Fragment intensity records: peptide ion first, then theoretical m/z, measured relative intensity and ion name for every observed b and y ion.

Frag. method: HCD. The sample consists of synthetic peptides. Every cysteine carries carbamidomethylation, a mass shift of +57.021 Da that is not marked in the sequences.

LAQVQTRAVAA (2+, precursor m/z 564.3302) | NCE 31
161.092 250 y2+
185.128 375 b2+
313.187 645 b3+
399.235 146 b7++
412.255 83 b4+
434.754 354 b8++
472.270 62 y9++
487.299 146 y5+
507.788 62 y10++
588.346 416 y6+
716.405 999 y7+
797.463 62 b7+
815.473 791 y8+
868.500 250 b8+
943.532 354 y9+
967.568 166 b9+
1014.569 166 y10+

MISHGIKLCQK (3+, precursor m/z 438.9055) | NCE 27
147.113 30 y1+
245.132 70 b2+
338.694 10 y5++
423.747 40 y7++
435.202 50 y3+
492.276 180 y8++
526.244 10 b5+
535.792 999 y9++
548.286 70 y4+
592.334 629 y10++
676.381 70 y5+
789.465 20 y6+
846.487 170 y7+

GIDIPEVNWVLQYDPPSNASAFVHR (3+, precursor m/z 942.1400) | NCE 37
171.113 400 b2+
175.119 90 y1+
286.140 749 b3+
312.178 60 y2+
399.224 20 b4+
411.246 40 y3+
494.752 10 y9++
543.278 70 y10++
558.315 50 y4+
591.804 330 y11++
629.352 40 y5+
716.384 70 y6+
787.421 60 y7+
838.430 40 b8+
901.464 40 y8+
988.496 70 y9+
1085.549 140 y10+
1182.601 999 y11+
1297.628 40 y12+
1460.692 30 y13+
1588.750 20 y14+
1701.834 30 y15+

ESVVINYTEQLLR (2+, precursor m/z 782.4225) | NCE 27
175.119 80 y1+
217.082 100 b2+
288.203 80 y2+
316.150 480 b3+
401.287 60 y3+
415.219 360 b4+
518.775 10 y8++
528.303 60 b5+
529.346 80 y4+
575.317 30 y9++
624.851 20 y10++
642.346 20 b6+
658.388 120 y5+
759.436 340 y6+
805.409 20 b7+
922.499 340 y7+
1036.542 999 y8+
1149.626 719 y9+
1248.695 280 y10+
1347.763 20 y11+

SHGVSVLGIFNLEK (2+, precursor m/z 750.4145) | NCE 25
147.113 140 y1+
225.098 999 b2+
276.155 120 y2+
282.120 230 b3+
381.188 480 b4+
389.239 60 y3+
468.220 160 b5+
503.282 80 y4+
567.289 260 b6+
650.351 120 y5+
680.373 340 b7+
706.898 290 y13++
737.394 70 b8+
763.435 70 y6+
820.456 370 y7+
850.478 140 b9+
933.540 370 y8+
997.547 70 b10+
1032.609 90 y9+
1119.641 559 y10+
1218.709 180 y11+
1224.674 90 b12+
1275.731 819 y12+
1353.716 120 b13+

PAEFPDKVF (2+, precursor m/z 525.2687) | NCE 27
166.086 999 y1+
169.097 290 b2+
265.155 619 y2+
298.140 220 b3+
442.729 400 b8++
445.208 210 b4+
605.329 340 y5+
657.288 130 b6+
752.398 150 y6+
785.383 190 b7+
881.440 190 y7+
884.451 230 b8+
952.477 180 y8+

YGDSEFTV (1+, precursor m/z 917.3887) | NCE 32
219.134 310 y2+
221.092 290 b2+
336.119 999 b3+
366.202 80 y3+
423.151 410 b4+
552.194 460 b5+
699.262 170 b6+
800.310 80 b7+

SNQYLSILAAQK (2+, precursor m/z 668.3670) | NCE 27
147.113 80 y1+
202.082 290 b2+
275.171 100 y2+
330.141 500 b3+
346.208 230 y3+
417.246 380 y4+
493.204 290 b4+
530.330 360 y5+
567.830 80 y10++
606.288 110 b5+
643.414 240 y6+
693.320 30 b6+
730.446 999 y7+
806.404 20 b7+
843.530 849 y8+
919.488 10 b8+
990.525 20 b9+
1006.593 629 y9+
1134.652 150 y10+

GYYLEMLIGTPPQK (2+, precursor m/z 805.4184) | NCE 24
147.113 50 y1+
221.092 40 b2+
275.171 10 y2+
372.224 50 y3+
384.155 210 b3+
469.277 999 y4+
497.239 70 b4+
570.325 160 y5+
626.282 90 b5+
627.346 509 y6+
695.376 10 y12++
740.430 330 y7+
757.323 140 b6+
853.514 200 y8+
870.407 260 b7+
983.491 160 b8+
984.555 210 y9+
1040.512 70 b9+
1113.597 240 y10+
1141.560 120 b10+
1226.681 110 y11+
1389.745 20 y12+

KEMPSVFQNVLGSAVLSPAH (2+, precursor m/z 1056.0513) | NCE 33
156.077 969 y1+
227.114 160 y2+
258.145 50 b2+
324.167 999 y3+
389.185 180 b3+
411.199 430 y4+
524.283 150 y5+
573.270 30 b5+
580.792 30 b10++
623.351 60 y6+
637.334 10 b11++
672.339 110 b6+
694.388 40 y7+
781.420 40 y8+
819.407 40 b7+
838.442 120 y9+
861.962 30 y17++
927.483 20 y18++
947.466 30 b8+
951.526 80 y10+
1050.594 30 y11+
1061.508 20 b9+
1160.577 40 b10+
1164.637 40 y12+
1273.661 20 b11+

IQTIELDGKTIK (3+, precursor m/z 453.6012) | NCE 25
147.113 80 y1+
242.150 320 b2+
260.197 10 y2+
273.684 140 y5++
331.198 30 y6++
343.198 50 b3+
361.245 40 y3+
387.740 60 y7++
452.261 140 y8++
456.282 10 b4+
508.803 140 y9++
546.361 100 y5+
559.327 999 y10++
585.324 30 b5+
606.845 30 b11++
623.356 320 y11++
661.388 170 y6+
774.472 150 y7+
903.515 300 y8+
1016.599 30 y9+

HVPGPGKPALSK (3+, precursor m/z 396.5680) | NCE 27
147.113 130 y1+
234.145 200 y2+
237.135 999 b2+
258.163 390 y5++
337.193 20 b7++
347.229 110 y3+
391.209 330 b4+
399.248 330 y8++
418.266 110 y4+
421.238 30 b9++
427.758 210 y9++
476.285 929 y10++
477.780 20 b10++
488.262 30 b5+
515.319 899 y5+
521.296 20 b11++
525.819 90 y11++
545.283 220 b6+
643.414 30 y6+
673.378 20 b7+
700.435 100 y7+
797.488 90 y8+
854.509 110 y9+

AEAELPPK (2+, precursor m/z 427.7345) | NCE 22
147.113 20 y1+
201.087 589 b2+
244.166 40 y2+
272.124 70 b3+
327.695 30 y6++
341.218 400 y3+
392.216 30 y7++
401.167 60 b4+
454.302 120 y4+
514.251 50 b5+
583.345 120 y5+
611.304 10 b6+
654.382 999 y6+
783.425 60 y7+

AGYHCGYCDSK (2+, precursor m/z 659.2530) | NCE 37
129.066 30 b2+
147.113 350 y1+
234.145 999 y2+
292.129 30 b3+
349.172 210 y3+
429.188 290 b4+
509.202 250 y4+
513.692 380 y8++
589.219 160 b5+
595.224 40 y9++
623.734 40 y10++
646.240 120 b6+
672.266 100 y5+
729.287 410 y6+
809.304 180 b7+
889.318 639 y7+
969.334 50 b8+
1026.377 200 y8+
1084.361 160 b9+